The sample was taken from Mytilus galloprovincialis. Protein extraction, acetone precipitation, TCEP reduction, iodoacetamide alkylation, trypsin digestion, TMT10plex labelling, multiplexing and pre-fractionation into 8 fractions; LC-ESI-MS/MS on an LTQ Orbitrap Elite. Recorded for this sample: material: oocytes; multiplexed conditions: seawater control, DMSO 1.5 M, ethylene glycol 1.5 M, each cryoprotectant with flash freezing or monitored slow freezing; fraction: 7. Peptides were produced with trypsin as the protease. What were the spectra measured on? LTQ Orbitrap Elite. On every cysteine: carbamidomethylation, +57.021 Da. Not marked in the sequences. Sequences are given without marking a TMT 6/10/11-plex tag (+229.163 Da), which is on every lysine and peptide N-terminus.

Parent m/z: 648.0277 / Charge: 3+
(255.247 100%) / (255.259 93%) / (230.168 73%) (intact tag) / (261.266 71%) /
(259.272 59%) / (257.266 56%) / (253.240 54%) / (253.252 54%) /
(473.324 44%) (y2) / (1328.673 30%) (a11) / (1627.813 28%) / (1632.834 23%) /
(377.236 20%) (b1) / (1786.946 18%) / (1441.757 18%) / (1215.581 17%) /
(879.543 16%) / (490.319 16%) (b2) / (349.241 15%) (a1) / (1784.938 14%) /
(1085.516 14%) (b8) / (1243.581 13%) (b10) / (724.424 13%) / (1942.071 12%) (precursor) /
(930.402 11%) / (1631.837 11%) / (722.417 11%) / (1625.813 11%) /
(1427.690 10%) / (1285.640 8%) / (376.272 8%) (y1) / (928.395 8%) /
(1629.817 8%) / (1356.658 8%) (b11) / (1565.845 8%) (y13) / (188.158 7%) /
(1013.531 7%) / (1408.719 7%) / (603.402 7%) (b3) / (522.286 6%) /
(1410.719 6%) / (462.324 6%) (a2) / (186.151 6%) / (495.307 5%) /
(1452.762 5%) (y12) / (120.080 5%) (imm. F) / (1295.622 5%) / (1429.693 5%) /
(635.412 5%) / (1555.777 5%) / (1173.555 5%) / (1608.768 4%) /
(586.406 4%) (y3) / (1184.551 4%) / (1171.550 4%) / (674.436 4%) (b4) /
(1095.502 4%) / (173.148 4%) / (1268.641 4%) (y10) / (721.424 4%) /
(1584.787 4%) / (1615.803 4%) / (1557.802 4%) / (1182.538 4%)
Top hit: FLLAGCGDGTIIPK and a sodium ion in place of a proton (+21.982 Da), position not fixed by the fragments (prob. 90%)
Precursor neutral mass: 1941.061 Da